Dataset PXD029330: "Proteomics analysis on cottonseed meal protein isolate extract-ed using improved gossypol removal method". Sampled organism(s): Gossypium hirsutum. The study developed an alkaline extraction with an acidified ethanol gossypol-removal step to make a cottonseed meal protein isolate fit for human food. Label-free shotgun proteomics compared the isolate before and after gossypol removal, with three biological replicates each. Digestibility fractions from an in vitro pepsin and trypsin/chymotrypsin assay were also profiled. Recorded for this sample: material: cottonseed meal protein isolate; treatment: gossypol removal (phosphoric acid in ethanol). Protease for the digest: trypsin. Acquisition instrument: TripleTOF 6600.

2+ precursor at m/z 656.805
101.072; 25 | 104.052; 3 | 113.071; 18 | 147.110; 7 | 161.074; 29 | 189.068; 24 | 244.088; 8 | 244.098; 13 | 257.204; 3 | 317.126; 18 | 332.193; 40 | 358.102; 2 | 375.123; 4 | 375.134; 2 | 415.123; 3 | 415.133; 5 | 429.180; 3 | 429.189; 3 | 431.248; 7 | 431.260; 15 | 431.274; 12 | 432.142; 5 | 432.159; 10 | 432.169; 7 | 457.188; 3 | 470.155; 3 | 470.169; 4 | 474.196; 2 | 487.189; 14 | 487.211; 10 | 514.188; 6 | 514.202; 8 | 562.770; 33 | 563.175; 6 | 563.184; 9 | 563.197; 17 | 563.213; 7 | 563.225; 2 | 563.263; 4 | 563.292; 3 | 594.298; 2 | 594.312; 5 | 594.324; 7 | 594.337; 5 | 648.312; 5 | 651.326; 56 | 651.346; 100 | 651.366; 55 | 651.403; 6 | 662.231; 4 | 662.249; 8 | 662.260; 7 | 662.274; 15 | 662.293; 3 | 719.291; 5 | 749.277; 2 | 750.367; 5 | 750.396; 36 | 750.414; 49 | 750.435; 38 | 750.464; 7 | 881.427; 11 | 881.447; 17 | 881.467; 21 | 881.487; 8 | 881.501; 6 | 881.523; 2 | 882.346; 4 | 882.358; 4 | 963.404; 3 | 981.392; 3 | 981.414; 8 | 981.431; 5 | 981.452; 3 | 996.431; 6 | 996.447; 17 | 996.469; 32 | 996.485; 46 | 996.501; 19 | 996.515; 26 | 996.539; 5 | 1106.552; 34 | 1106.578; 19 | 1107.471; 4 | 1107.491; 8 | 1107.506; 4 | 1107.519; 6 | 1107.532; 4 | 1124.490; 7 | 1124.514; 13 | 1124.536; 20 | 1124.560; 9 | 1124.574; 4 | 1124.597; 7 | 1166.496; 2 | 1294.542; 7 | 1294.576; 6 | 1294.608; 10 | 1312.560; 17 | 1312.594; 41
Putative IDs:
1) GMQDMVGYVGQK - confident, 99%
Elemental formula: C55H89N15O18S2 | Explained intensity: 42% | Bonds covered: 9 of 11 | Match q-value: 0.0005 | Observed mass: 1311.595 Da | Stretches of unproven order: G1-M2, G10-Q11
Interpreted peaks:
m/z 101.072: imm. Q
m/z 104.052: imm. M
m/z 147.110: y1+
m/z 161.074: a2+
m/z 189.068: b2+
m/z 317.126: b3+
m/z 332.193: y3+
m/z 375.134: int(MQD)
m/z 415.133: b4-NH3+
m/z 431.260: y4+
m/z 432.159: b4+
m/z 562.770: y10++
m/z 563.197: b5+
m/z 594.324: y5+
m/z 651.346: y6+
m/z 662.260: b6+
m/z 719.291: b7+
m/z 750.414: y7+
m/z 881.447: y8+
m/z 882.346: b8+
m/z 963.404: b9-H2O+
m/z 981.414: b9+
m/z 996.485: y9+
m/z 1107.519: y10-NH3+
m/z 1124.536: y10+
m/z 1166.496: b11+
m/z 1312.594: precursor+